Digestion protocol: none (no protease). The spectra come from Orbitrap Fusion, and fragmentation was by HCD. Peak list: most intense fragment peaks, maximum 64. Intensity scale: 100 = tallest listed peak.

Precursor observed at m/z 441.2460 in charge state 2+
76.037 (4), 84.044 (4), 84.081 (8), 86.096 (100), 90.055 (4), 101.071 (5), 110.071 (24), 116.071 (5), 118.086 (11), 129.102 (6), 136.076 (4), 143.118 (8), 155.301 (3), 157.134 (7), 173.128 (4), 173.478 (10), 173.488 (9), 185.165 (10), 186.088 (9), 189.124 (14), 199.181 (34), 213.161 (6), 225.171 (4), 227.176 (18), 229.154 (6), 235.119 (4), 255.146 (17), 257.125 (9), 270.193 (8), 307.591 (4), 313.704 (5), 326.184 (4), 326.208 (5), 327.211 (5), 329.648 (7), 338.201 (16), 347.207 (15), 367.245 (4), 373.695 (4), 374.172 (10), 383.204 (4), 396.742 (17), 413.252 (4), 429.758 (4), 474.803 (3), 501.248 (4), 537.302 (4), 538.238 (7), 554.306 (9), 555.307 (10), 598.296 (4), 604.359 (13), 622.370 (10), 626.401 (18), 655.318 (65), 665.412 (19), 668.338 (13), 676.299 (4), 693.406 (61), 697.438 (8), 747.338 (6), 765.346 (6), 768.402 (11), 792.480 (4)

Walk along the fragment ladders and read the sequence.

The precursor appears at m/z 441.2460 with charge 2+; its neutral mass is 880.477 Da.

y ladder (C-terminus first), start = water + proton (19.018):
y1 118.086: +99.068 = V
y2 255.146: +137.060 = H
y3 326.184: +71.038 = A
y4 383.204: +57.020 = G
y6 598.296: +215.092 = maybe N + T, or Q + S; order not shown
y7 655.318: +57.022 = G
y8 768.402: +113.084 = L/I
Difference between MH+ and the last y ion: 113.08 = L/I

What the steps support is LLG[gap 215.092]GAHV; they leave the rest open. L stands for leucine or isoleucine, which have the same mass.

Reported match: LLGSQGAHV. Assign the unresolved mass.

The gap of 215.092 is SQ, calculated 215.091.
Its calculated mass is 880.477 Da, and the precursor gives 880.477.

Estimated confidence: high, 99%
Peak assignments: Imm-Q-NH3 = 84.04, Imm-L/I = 86.10, Imm-Q = 101.07, Imm-H = 110.07, y1 = 118.09, a2 = 199.18, b2 = 227.18, y2 = 255.15, internal-QGA = 257.13, y3 = 326.18, y4 = 383.20, y6 = 598.30, y7 = 655.32, y8 = 768.40